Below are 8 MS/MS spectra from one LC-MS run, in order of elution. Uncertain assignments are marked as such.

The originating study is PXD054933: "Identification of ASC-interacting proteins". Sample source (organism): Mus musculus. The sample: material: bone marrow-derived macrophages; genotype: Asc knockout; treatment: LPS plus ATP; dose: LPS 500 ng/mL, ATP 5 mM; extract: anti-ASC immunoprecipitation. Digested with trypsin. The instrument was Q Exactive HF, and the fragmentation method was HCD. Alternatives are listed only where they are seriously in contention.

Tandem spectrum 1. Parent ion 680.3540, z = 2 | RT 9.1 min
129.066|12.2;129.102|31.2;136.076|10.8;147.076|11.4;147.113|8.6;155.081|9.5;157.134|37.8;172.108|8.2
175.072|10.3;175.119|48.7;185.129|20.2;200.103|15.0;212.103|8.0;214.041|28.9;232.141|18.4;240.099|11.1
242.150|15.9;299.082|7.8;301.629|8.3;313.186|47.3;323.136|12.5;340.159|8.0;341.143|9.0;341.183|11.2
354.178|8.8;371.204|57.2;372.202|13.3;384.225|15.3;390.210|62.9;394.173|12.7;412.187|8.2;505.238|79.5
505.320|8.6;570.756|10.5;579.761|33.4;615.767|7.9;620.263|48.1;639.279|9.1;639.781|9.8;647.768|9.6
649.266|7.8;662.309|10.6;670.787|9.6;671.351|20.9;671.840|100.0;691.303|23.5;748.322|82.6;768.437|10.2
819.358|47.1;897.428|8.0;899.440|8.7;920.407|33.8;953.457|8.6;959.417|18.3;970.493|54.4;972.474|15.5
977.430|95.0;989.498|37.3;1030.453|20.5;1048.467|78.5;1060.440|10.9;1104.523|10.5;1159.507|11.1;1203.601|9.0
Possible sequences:
  RVDQLKS(+27.99)DQSR: fair, 80%
  RVDQLK(+27.99)SDQSR: speculative, 5%
  something else: speculative, 15%
Fragment annotation for the leading candidate: y1 175.119, y3 390.210, y4 505.238, y5 620.263, y8 989.498, y9 1104.523, y10 1203.601, b3 371.204, b8 970.493, y3-H2O 372.202, y5-H2O 2+ 301.629, y8-NH3 972.474, b3-NH3 354.178, b8-NH3 953.457, precursor-H2O 2+ 671.351, precursor-NH3 2+ 671.840

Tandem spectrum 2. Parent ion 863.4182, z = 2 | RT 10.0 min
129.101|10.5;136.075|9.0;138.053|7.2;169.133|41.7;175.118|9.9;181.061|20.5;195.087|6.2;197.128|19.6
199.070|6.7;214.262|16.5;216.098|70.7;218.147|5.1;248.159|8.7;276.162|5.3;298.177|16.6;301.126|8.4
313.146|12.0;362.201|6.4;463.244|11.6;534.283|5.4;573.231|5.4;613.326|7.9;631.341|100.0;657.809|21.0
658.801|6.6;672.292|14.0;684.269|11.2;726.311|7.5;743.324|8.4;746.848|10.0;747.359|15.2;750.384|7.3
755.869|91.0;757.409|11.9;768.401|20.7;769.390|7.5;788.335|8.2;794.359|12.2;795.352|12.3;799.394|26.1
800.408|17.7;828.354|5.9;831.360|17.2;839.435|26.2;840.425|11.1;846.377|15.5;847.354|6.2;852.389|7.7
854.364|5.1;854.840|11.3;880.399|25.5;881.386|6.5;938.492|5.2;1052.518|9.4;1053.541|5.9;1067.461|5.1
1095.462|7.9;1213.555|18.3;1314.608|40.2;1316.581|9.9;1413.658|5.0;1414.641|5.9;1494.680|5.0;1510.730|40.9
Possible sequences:
  SQPVTC[+58.0055]NVAHPATNTK: good, 90%
Fragment annotation: y2 248.159, y3 362.201, y4 463.244, y5 534.283, y6 631.341, y7 768.401, y8 839.435, y9 938.492, y11 1213.555, y12 1314.608, y12 2+ 657.809, y13 1413.658, y14 1510.730, y14 2+ 755.869, b2 216.098, b3 313.146, b7 788.335, y1-H2O 129.101, y6-H2O 613.326, y7-H2O 750.384, y14-NH3 2+ 747.359, b2-NH3 199.070, internal PV-CO 169.133, internal PV 197.128, internal PVT 298.177, internal PVTC[+58.0055]N 573.231

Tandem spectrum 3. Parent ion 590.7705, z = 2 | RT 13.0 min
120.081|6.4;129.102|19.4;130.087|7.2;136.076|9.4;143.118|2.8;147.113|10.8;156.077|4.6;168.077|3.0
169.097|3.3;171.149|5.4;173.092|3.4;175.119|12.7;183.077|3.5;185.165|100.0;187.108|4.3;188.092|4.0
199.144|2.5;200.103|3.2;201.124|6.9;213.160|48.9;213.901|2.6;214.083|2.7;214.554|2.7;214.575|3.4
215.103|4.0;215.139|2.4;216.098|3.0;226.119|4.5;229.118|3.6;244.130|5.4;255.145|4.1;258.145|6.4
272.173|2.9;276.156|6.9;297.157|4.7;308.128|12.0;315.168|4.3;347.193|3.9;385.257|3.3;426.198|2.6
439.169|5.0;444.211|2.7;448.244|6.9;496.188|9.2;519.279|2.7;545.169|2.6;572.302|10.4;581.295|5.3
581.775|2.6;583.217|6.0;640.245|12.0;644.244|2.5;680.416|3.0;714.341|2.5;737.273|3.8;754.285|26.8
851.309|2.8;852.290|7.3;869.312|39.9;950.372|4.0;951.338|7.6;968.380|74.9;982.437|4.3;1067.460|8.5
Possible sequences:
  LVVDNGSGMC[+58.0055]K: good, 90%
Fragment annotation: y1 147.113, y2 308.128, y3 439.169, y4 496.188, y5 583.217, y6 640.245, y7 754.285, y8 869.312, y9 968.380, y10 1067.460, b2 213.160, y1-H2O 129.102, y1-NH3 130.087, y8-H2O 851.309, y8-NH3 852.290, y9-H2O 950.372, b6-NH3 581.295, a2 185.165, internal VV-CO 171.149, internal VD-CO 187.108, internal VV 199.144, internal VD 215.103

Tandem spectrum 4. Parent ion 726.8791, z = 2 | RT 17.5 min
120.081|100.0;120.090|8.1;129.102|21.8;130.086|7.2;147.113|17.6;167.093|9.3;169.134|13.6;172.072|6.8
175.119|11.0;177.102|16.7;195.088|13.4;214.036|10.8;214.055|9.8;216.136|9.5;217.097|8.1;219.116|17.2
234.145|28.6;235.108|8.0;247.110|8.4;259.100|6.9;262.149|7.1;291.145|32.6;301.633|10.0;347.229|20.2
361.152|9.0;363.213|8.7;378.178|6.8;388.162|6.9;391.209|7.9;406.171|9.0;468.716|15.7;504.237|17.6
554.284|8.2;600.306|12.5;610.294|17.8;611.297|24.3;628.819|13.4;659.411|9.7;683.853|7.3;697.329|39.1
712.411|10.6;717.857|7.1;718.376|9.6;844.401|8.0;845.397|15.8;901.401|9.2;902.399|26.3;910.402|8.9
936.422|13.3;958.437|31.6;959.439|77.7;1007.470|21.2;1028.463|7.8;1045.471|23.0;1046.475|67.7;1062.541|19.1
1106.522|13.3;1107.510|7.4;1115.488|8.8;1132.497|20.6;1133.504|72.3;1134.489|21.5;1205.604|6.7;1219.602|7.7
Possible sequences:
  PVGHC[+58.0055]LEAAAVLSK: good, 90%
Fragment annotation: y1 147.113, y2 234.145, y3 347.229, y7 659.411, y10 1062.541, y11 2+ 600.306, y12 2+ 628.819, b4 391.209, b9 936.422, b9 2+ 468.716, b10 1007.470, b10 2+ 504.237, b11 1106.522, b12 1219.602, y1-H2O 129.102, y1-NH3 130.086, y2-H2O 216.136, a2 169.134, a4 363.213, precursor-NH3 2+ 718.376

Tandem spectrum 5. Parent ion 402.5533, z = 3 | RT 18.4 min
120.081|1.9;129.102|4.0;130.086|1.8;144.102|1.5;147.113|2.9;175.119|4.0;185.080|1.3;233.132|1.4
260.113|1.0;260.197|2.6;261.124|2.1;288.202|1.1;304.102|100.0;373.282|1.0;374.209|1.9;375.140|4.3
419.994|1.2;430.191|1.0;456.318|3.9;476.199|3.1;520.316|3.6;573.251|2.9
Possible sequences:
  SK(+58.01)SDPIM(+15.99)LLK: speculative, 35%
  something else: fair, 65%
Fragment annotation: y1 147.113, y2 260.197, y3 373.282, y4 520.316, b4 476.199, b5 573.251, y1-H2O 129.102, y1-NH3 130.086, y4-CH4SO 456.318

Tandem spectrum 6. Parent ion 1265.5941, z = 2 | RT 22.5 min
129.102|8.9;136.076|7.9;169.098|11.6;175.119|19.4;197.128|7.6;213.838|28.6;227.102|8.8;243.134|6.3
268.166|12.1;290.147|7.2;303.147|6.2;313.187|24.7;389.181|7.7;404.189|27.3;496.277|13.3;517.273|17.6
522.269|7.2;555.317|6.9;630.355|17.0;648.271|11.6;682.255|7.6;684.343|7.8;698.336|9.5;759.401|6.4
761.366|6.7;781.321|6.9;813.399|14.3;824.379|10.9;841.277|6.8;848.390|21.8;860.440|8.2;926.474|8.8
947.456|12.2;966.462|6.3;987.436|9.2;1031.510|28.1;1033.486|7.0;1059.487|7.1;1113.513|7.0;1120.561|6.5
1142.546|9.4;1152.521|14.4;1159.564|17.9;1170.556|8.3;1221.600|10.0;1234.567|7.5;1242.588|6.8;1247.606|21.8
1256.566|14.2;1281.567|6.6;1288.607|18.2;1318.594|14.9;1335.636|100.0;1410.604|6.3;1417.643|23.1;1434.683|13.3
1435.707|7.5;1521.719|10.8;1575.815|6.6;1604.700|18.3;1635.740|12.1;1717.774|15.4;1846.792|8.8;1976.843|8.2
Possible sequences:
  IAQLEEELEE(-18.01)EQSNM(+15.99)ELLNDR: speculative, 20%
  IAQLEEELEEE(-18.01)QSNM(+15.99)ELLNDR: speculative, 20%
  IAQLEEELE(-18.01)EEQSNM(+15.99)ELLNDR: speculative, 20%
  IAQLEEELEEEQS(-18.01)NM(+15.99)ELLNDR: speculative, 20%
Fragment annotation for the leading candidate: y1 175.119, y2 290.147, y3 404.189, y4 517.273, y5 630.355, y6 759.401, y13 1604.700, y14 1717.774, y15 1846.792, b3 313.187, b5 555.317, b7 813.399, b8 926.474, precursor-H2O 2+ 1256.566

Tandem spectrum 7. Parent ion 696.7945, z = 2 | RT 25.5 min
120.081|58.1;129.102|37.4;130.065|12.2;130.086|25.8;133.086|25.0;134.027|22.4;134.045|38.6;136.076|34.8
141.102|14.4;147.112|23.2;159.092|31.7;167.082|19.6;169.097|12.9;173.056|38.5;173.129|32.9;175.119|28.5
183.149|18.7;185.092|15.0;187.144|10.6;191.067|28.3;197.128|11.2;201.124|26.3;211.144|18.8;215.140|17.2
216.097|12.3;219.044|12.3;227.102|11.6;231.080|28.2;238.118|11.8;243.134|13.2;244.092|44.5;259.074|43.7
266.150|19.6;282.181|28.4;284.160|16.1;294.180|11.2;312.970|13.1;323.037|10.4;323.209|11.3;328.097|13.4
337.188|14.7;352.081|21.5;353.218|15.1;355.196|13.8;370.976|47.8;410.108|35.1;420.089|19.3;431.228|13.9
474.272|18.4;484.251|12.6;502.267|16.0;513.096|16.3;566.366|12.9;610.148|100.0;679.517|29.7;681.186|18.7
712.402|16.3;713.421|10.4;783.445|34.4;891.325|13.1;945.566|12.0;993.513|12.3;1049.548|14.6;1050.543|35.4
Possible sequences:
  APSVFPLAPC[+58.0055]C[+58.0055]GD: good, 90%
Fragment annotation: y1 134.045, y2 191.067, y3 352.081, y4 513.096, y5 610.148, y6 681.186, y8 891.325, b2 169.097, b4 355.196, b5 502.267, b7 712.402, b8 783.445, y2-H2O 173.056, b3-H2O 238.118, b4-H2O 337.188, b5-H2O 484.251, a2 141.102, a5 474.272, internal PSV-H2O 266.150, internal PLA 282.181, internal PSV 284.160, internal PC[+58.0055]C[+58.0055] 420.089, internal PSVF 431.228, Imm-F 120.081

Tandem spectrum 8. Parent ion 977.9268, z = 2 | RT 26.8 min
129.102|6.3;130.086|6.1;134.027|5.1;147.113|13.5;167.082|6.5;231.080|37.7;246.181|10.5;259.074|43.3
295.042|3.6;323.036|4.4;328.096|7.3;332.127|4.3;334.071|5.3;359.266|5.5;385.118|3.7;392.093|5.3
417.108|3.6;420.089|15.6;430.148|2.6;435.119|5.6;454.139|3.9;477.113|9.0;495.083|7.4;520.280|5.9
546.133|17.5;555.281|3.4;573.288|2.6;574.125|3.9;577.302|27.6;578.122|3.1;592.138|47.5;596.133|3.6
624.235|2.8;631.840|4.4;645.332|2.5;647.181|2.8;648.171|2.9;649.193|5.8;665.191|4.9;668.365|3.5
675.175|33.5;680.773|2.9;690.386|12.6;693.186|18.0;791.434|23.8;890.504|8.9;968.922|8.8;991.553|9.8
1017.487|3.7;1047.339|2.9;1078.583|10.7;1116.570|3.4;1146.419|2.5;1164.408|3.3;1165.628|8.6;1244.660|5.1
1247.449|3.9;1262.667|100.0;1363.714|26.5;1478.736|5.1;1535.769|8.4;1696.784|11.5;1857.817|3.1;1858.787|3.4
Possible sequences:
  PC[+58.0055]C[+58.0055]GDTPSSTVTLGC[+58.0055]LVK: good, 90%
Fragment annotation: y1 147.113, y2 246.181, y3 359.266, y4 520.280, y5 577.302, y6 690.386, y7 791.434, y8 890.504, y9 991.553, y10 1078.583, y12 1262.667, y12 2+ 631.840, y13 1363.714, y14 1478.736, y15 1535.769, y16 1696.784, b2 259.074, b3 420.089, b4 477.113, b5 592.138, b6 693.186, b11 1164.408, y1-H2O 129.102, y1-NH3 130.086, y12-H2O 1244.660, b5-H2O 574.125, b6-H2O 675.175, b10-H2O 1047.339, b11-H2O 1146.419, b12-H2O 1247.449, a2 231.080, a3 392.093, a6 665.191, precursor-H2O 2+ 968.922, internal C[+58.0055]C[+58.0055]-CO 295.042, internal C[+58.0055]C[+58.0055] 323.036, internal LGC[+58.0055] 332.127, internal C[+58.0055]GD 334.071, internal C[+58.0055]GDT 435.119, internal C[+58.0055]C[+58.0055]GD 495.083, internal PSSTVT 573.288